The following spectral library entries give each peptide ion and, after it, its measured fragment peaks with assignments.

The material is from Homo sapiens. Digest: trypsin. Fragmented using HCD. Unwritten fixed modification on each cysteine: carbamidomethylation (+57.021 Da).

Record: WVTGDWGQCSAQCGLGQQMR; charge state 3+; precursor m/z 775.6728
(101.072,13%) [imm(Q)],(110.072,3%),(130.065,10%),
(133.043,13%) [imm(C(cam))],(134.993,3%),(146.093,3%),
(159.077,3%) [int TG],(159.092,11%) [imm(W)],(173.129,6%),
(175.119,10%) [y1],(178.054,10%),(186.088,3%) [int GQ],
(200.103,3%) [int AQ],(210.025,7%),(218.060,3%) [int CG],
(258.160,30%) [a2],(286.155,15%) [b2],(301.096,3%),
(306.159,14%) [y2],(329.092,3%),(346.118,3%) [int GQC],
(387.203,7%) [b3],(434.218,15%) [y3],(447.166,7%) [int QCSA],
(475.221,8%) [y8++],(500.220,3%),(530.246,13%),
(534.731,6%),(539.251,7%) [y9++],(541.242,3%) [b5-H2O],
(559.251,13%) [b5],(560.316,3%),(562.277,13%) [y4],
(602.274,4%) [y5-NH3],(619.299,100%) [y5],(621.295,3%),
(646.263,3%),(707.384,3%),(727.320,4%) [b6-H2O],
(732.383,15%) [y6],(745.332,14%) [b6],(767.352,3%),
(789.405,75%) [y7],(794.415,7%),(802.349,3%) [b7],
(904.488,3%),(904.990,7%),(908.458,4%),
(930.413,12%) [b8],(932.410,8%) [y8-NH3],(942.116,3%),
(949.435,72%) [y8],(965.482,20%),(1060.464,10%) [y9-NH3],
(1077.494,29%) [y9],(1078.563,7%),(1131.506,3%) [y10-NH3],
(1148.530,11%) [y10],(1159.462,3%) [b10-H2O],(1235.560,8%) [y11],
(1248.509,7%) [b11],(1351.654,3%),(1376.567,6%) [b12],
(1395.591,4%) [y12]
Posterior probability: 98%

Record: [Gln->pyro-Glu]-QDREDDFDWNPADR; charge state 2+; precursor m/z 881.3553
(112.087,2%) [imm(R-NH3)],(129.102,4%),(136.075,9%),
(147.112,3%),(158.092,3%) [y1-NH3],(159.091,2%) [imm(W)],
(175.119,66%) [y1],(216.097,3%),(220.397,4%),
(226.081,3%),(232.921,2%),(244.093,4%),
(264.981,3%),(326.144,3%),(341.143,2%),
(357.177,3%),(365.799,2%),(376.150,9%),
(412.219,10%),(441.209,19%) [y4-NH3],(458.236,22%) [y4],
(461.246,3%),(471.210,3%),(475.220,4%),
(479.222,3%),(489.210,2%),(523.257,3%),
(525.303,5%),(555.254,4%) [y5-NH3],(572.279,8%) [y5],
(574.334,4%),(627.236,35%) [b5],(630.226,3%),
(645.251,4%),(655.305,4%),(668.366,5%),
(725.241,5%) [b6-NH3],(727.402,18%),(728.391,3%),
(742.263,70%) [b6],(756.283,7%),(758.356,100%) [y6],
(768.313,21%),(768.826,18%),(769.341,3%),
(773.906,3%),(800.498,7%),(817.337,3%) [y13-NH3++],
(831.422,3%),(837.785,3%),(841.414,3%),
(872.361,4%) [precursor-H2O++],(872.855,15%),(873.376,15%) [y7],
(945.421,3%),(1004.359,85%) [b8],(1020.454,55%) [y8],
(1073.555,4%),(1135.472,20%) [y9],(1304.461,16%),
(1334.720,4%),(1587.607,26%) [b13],(1588.632,25%),
(1589.603,4%)
Posterior probability: 99%

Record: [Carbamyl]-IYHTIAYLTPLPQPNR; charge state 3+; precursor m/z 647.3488
(183.149,15%) [int PL-CO],(197.127,2%) [int TI-H2O],(211.144,9%) [int PL],
(215.137,2%) [int TI],(226.118,5%) [int PQ],(259.102,2%),
(276.221,10%),(306.165,25%) [y5++],(307.102,2%),
(324.129,5%),(325.111,3%),(342.139,8%),
(360.192,2%),(362.706,2%) [y6++],(369.187,4%) [y3-NH3],
(386.214,14%) [y3],(392.191,2%),(411.235,7%) [y7++],
(423.289,3%),(453.229,3%) [b7++],(455.223,6%),
(457.218,6%) [b3],(461.758,6%) [y8++],(473.236,3%),
(514.267,2%) [y4],(537.291,2%),(540.255,3%) [b4-H2O],
(551.289,7%) [b9-H2O++],(558.264,11%) [b4],(560.292,6%) [b9++],
(562.310,3%),(570.358,4%),(585.814,3%),
(586.299,3%),(594.299,4%) [y5-NH3],(599.816,3%) [b10-H2O++],
(611.324,89%) [y5],(641.348,3%) [precursor-H2O+++],(653.338,9%) [b5-H2O],
(655.404,3%),(657.388,12%),(671.350,10%) [b5],
(699.380,2%),(724.407,7%) [y6],(725.398,2%),
(742.386,44%) [b6],(804.437,2%) [y7-NH3],(820.451,25%),
(821.459,100%) [y7],(862.436,4%),(877.453,6%) [a7],
(878.468,5%),(905.449,40%) [b7],(922.507,9%) [y8],
(933.534,6%),(945.481,2%),(1018.532,12%) [b8],
(1026.551,2%),(1034.587,2%),(1035.593,3%) [y9],
(1075.548,2%),(1101.568,12%) [b9-H2O],(1119.575,3%) [b9],
(1121.613,8%)
Posterior probability: 99%